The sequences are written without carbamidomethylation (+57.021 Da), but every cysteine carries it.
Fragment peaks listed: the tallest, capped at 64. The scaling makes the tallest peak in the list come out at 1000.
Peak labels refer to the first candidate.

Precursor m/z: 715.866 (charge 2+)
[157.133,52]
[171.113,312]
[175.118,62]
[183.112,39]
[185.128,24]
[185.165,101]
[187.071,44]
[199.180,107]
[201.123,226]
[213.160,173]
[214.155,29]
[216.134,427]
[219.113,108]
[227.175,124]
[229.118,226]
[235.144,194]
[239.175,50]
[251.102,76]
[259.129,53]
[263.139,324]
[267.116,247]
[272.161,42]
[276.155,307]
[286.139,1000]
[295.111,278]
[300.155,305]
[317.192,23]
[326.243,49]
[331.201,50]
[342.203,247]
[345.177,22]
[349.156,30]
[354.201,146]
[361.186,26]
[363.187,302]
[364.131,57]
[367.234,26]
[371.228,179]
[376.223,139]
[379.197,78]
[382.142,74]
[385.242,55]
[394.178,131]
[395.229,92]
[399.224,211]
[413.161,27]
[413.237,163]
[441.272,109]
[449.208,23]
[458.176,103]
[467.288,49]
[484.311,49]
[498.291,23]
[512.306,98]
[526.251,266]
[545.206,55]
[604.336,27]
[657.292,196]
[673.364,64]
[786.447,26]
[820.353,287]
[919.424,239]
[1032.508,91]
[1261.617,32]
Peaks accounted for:
b2	171.113
y2-17	259.129
y2	276.155
b3	286.139
int(ADL)	300.155
int(LLV)	326.243
int(DLL)	342.203
y3-18	345.177
y3	363.187
int(M[Oxidation]FS-18)	364.131
a4	371.228
int(LVY)	376.223
int(M[Oxidation]FS)	382.142
b4	399.224
int(ADLL)	413.237
int(DLLV)	441.272
int(YM[Oxidation]F)	458.176
a5	484.311
b5	512.306
int(YM[Oxidation]FS)	545.206
y5	657.292
y6	820.353
y7	919.424
y8	1032.508
Likeliest peptide: VADLLVYM[Oxidation]FSKE - near certain, 99%
Elemental formula: C66H103N13O20S; Share of listed intensity explained: 53%; Bond coverage: 8 of 11; Order not fixed by the main ion series: V1-A2, M8-F9, K11-E12

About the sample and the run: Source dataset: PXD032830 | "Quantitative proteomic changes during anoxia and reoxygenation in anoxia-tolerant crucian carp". Peptides were generated by digestion with trypsin. The experiment used Q Exactive as its mass spectrometer.